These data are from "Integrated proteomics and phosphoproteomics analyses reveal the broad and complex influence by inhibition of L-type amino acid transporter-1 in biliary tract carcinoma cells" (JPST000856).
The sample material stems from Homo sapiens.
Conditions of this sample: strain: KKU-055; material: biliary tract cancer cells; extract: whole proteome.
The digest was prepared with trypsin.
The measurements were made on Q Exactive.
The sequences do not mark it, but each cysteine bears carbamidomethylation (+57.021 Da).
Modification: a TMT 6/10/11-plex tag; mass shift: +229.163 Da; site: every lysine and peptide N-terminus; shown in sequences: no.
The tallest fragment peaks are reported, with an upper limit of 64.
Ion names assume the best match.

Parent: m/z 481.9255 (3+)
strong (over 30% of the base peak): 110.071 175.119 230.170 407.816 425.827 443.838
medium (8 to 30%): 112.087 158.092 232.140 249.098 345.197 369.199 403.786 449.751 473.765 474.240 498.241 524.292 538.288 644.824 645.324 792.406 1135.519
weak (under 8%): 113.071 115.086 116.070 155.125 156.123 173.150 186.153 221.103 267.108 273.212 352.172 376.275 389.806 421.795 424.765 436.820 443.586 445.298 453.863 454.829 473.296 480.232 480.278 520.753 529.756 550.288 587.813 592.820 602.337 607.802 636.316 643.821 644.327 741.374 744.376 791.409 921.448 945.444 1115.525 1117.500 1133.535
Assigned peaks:
175.119 y1
232.140 y2
369.199 y3
498.241 y4
550.288 y7^2
345.197 b1
474.240 b2
473.765 b4^2
538.288 b5^2
158.092 y1-NH3
352.172 y3-NH3
480.232 y4-H2O
602.337 internal EKD
110.071 immonium H
112.087 immonium R-NH3
230.170 intact tag
Proposed sequence: DEKDEHGR (0.99)
Calculated mass: 1442.7520 Da | Error: +1.9 ppm | Bond coverage: 6 of 7 | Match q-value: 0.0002 | Protein: Heterogeneous nuclear ribonucleoprotein U-like protein 2 (HNRNPUL2, Q1KMD3) | Species: Homo sapiens | Order taken from the database: K3-D4